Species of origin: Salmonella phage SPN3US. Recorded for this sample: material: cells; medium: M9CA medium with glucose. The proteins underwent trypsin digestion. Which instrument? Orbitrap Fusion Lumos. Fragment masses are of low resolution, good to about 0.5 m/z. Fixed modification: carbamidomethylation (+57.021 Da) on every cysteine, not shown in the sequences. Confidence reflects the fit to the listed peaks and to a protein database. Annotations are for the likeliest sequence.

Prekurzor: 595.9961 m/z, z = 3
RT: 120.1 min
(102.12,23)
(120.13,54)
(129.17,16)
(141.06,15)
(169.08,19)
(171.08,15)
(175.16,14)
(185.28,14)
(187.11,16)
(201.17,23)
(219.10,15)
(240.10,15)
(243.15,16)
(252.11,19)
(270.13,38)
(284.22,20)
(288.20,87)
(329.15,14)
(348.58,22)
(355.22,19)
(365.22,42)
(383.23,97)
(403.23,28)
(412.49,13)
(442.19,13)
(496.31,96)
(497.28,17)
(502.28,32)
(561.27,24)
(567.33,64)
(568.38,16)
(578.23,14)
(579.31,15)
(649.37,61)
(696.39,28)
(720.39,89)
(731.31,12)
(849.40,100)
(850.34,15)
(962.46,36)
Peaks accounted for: y_1 +R = 175.16 | y_2 +L = 288.20 | y_3 +D = 403.23 | y_4 +V = 502.28 | y_5 +F = 649.37 | y_6 +A = 720.39 | y_7 +E = 849.40 | y_8 +L = 962.46 | b_2 +[+26.0157]-AA = 169.08 | b_3 +T = 270.13 | b_4 +I = 383.23 | b_5 +L = 496.31 | b_6 +A = 567.33 | b_7 +E = 696.39 | b_3-18 = 252.11 | b_4-18 = 365.22 | a_2 = 141.06 | a_4 = 355.22 | imm F = 120.13 | b_5 isotope = 497.28 | b_6 isotope = 568.38 | y_7 isotope = 850.34
Matches:
#1 [+26.0157]-AATILAEQLEAFVDLR: fairly confident
Modifications: an acetaldehyde adduct on the N-terminus
Precursor mass error: -0.4 ppm
Cleavages seen: 14 of 15
Measured neutral mass: 1784.966 Da
Stretches of unproven order: A1-A2